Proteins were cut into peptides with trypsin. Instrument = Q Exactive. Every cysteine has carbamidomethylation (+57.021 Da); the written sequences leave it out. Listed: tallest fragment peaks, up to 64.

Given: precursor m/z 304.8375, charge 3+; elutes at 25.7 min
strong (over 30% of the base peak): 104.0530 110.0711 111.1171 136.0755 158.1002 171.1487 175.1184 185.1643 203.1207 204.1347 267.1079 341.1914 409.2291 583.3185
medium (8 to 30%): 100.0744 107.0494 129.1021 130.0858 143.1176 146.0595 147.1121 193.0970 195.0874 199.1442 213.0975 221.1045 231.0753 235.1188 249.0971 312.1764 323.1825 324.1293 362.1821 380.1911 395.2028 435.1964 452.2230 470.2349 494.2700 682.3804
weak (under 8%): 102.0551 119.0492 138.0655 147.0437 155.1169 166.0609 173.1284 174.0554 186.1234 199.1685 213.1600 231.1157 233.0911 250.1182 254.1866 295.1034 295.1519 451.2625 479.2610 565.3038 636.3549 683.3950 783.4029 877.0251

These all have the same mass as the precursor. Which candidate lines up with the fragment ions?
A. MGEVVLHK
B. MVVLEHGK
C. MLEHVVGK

Answer: B
Matched b and y ions stand at 1 for A, 7 for B and 2 for C.

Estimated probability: 0.99
Fragment assignments:
147.1121 y1 +K
204.1347 y2 +G
341.1914 y3 +H
470.2349 y4 +E
583.3185 y5 +L
682.3804 y6 +V
231.1157 b2 +MV
129.1021 y1-H2O
130.0858 y1-NH3
186.1234 y2-H2O
323.1825 y3-H2O
452.2230 y4-H2O
565.3038 y5-H2O
312.1764 b3-H2O
203.1207 a2
324.1293 EHG internal
362.1821 LEH-H2O internal
380.1911 LEH internal
479.2610 VLEH internal
102.0551 imm E
104.0530 imm M
110.0711 imm H